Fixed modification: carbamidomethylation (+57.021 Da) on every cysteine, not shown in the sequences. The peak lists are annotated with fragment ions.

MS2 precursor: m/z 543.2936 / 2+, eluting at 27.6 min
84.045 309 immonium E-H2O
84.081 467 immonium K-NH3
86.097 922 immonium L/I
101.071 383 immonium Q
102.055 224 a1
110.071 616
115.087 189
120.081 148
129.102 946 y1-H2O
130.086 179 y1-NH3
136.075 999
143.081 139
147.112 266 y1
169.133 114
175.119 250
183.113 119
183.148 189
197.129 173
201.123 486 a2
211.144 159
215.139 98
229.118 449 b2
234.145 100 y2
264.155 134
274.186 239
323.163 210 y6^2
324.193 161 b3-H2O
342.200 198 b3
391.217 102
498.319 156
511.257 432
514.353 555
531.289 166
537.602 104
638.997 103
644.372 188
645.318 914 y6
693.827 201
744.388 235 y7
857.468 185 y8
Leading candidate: EVIVPEGQSK
Reliability: 0.99
Other contenders: n/a
Modifications: none; Formula: C47H80N12O17; Intensity explained: 54%; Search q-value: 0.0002; Precursor neutral mass: 1084.573 Da

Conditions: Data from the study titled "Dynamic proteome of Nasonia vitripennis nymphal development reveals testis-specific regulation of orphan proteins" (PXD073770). The biological material was derived from Nasonia vitripennis. Enzymatic digestion was performed using trypsin. MS used: Q Exactive HF.